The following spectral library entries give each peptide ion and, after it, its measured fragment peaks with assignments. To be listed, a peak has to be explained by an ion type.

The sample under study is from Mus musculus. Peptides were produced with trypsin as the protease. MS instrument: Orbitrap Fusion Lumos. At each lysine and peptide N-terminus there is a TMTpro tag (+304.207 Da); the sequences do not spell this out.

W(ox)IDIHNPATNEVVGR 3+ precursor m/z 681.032
110.071	71	imm(H)
175.119	9	y1
232.140	4	y2
251.150	9	int(IH)
252.109	17	int(HN)
305.214	9	whole tag
331.208	4	y3
365.193	6	int(IHN)
430.278	8	y4
507.288	23	b1
559.321	4	y5
612.299	4	int(PATNEV)
620.373	8	b2
673.362	6	y6
735.399	100	b3
774.410	18	y7
820.489	7	a4
845.447	8	y8
848.484	43	b4
925.480	4	y9-NH3
985.543	13	b5
1039.526	5	y10-NH3
1056.544	25	y10
1099.586	9	b6
1193.604	7	y11
Chance of being right: 0.90

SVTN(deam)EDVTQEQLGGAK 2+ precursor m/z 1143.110
305.214	50	whole tag
392.246	40	b1
451.319	100	y1
491.313	29	b2
522.355	23	y2
562.351	22	y3-NH3
579.377	95	y3
636.399	84	y4
707.390	40	b4
749.485	23	y5
836.435	30	b5
877.536	16	y6
951.458	52	b6
1006.581	24	y7
1050.521	24	b7
1151.580	19	b8
1408.672	16	b10
Chance of being right: 0.98